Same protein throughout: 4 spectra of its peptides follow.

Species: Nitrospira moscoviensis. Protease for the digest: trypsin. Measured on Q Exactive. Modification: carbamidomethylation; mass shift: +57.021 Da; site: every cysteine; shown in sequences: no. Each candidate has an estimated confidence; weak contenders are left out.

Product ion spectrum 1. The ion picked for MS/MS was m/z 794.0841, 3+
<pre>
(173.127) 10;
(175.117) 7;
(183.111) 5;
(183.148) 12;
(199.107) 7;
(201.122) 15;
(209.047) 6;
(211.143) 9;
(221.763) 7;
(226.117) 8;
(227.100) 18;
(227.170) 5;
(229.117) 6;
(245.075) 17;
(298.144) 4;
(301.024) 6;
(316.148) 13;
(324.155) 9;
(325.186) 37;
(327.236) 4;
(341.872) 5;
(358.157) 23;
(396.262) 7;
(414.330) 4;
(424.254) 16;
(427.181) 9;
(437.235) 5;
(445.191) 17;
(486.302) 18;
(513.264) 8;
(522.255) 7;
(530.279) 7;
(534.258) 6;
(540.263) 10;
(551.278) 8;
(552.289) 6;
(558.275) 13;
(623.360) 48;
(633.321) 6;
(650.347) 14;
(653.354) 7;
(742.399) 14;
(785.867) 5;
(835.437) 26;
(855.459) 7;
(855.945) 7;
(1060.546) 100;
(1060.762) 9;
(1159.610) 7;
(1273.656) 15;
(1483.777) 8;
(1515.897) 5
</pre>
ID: ISLDELPEPINVPQPDHPTIR
Match probability: 99%
Peak assignments: a2 at 173.127; y1 at 175.117; b2-18 at 183.111; int(LP-28) at 183.148; int(PT) at 199.107; b2 at 201.122; int(LP) at 211.143; int(PQ) at 226.117; int(PE) at 227.100; int(LD) at 229.117; int(DE) at 245.075; int(SLD) at 316.148; int(PEP) at 324.155; int(PIN) at 325.186; int(LDE) at 358.157; int(PINV) at 424.254; int(LPEP) at 437.235; int(SLDE) at 445.191; y4 at 486.302; y9-17^2 at 522.255; a5 at 530.279; b5-18 at 540.263; int(PEPIN) at 551.278; b5 at 558.275; y5 at 623.360; int(PEPINV) at 650.347; b6-18 at 653.354; y13^2 at 742.399; y7 at 835.437; y15^2 at 855.459; y9 at 1060.546; y10 at 1159.610; y11 at 1273.656; y13 at 1483.777

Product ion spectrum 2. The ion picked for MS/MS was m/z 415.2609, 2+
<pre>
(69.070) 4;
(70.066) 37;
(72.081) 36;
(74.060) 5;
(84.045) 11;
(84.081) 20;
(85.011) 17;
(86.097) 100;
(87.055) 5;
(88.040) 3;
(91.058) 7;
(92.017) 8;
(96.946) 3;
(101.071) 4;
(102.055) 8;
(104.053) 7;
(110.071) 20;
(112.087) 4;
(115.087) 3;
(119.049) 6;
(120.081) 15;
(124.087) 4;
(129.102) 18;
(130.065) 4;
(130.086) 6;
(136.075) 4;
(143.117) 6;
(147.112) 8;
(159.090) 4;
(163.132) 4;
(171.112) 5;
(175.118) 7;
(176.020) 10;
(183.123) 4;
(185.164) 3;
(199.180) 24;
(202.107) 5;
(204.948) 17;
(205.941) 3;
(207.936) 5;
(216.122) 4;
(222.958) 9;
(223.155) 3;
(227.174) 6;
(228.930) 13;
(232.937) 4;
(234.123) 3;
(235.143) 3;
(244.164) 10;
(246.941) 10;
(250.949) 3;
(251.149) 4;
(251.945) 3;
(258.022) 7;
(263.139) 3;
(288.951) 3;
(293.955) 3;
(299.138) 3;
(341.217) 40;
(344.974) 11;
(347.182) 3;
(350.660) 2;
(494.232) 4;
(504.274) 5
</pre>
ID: IIVYPPK
Match probability: 99%
Peak assignments: imm(P) at 70.066; imm(V) at 72.081; imm(K-17) at 84.081; imm(L/I) at 86.097; y1-18 at 129.102; y1-17 at 130.086; imm(Y) at 136.075; y1 at 147.112; a2 at 199.180; b2 at 227.174; int(VY-28) at 235.143; y2 at 244.164; int(VY) at 263.139; y3 at 341.217; y4 at 504.274

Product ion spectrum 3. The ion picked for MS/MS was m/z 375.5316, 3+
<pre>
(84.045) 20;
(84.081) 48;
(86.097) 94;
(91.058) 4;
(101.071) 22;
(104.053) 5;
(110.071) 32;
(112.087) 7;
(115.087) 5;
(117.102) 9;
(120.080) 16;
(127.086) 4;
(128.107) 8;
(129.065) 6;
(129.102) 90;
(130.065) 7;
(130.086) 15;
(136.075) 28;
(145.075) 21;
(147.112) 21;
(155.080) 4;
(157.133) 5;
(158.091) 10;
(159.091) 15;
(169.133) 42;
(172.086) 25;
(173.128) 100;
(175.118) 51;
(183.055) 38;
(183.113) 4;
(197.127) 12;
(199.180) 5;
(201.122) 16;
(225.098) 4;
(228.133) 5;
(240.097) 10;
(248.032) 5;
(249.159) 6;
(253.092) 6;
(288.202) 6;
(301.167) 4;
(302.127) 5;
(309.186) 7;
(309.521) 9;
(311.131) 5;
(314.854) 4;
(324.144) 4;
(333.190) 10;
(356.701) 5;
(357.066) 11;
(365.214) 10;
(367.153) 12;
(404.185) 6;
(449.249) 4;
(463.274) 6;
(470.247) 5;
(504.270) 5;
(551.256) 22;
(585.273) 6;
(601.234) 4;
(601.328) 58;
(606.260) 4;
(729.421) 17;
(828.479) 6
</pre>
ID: VQQAIDHWK
Match probability: 99%
Peak assignments: imm(Q-17) at 84.045; imm(K-17) at 84.081; imm(L/I) at 86.097; imm(Q) at 101.071; imm(H) at 110.071; y1-18 at 129.102; y1-17 at 130.086; y1 at 147.112; imm(W) at 159.091; b2 at 228.133; y2 at 333.190; y3 at 470.247; y4 at 585.273

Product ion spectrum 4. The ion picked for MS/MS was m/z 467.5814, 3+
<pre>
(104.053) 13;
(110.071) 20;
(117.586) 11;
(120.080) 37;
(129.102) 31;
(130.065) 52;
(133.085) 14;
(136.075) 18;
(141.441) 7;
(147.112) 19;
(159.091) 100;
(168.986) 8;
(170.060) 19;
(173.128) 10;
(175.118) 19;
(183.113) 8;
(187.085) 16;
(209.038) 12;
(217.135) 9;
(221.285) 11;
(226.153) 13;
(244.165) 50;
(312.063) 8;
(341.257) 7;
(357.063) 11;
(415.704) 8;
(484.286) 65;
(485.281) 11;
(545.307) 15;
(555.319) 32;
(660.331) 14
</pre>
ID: RVLDAWDGMLPK
Match probability: 99%
Peak assignments: imm(M) at 104.053; b2-17^2 at 120.080; y1-18 at 129.102; y1 at 147.112; imm(W) at 159.091; y2-18 at 226.153; y2 at 244.165; a3 at 341.257; b4 at 484.286; y5 at 545.307; b5 at 555.319; y6 at 660.331

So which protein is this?
Glutamate synthase [NADPH] large chain (gltB, A0A0K2GHL8).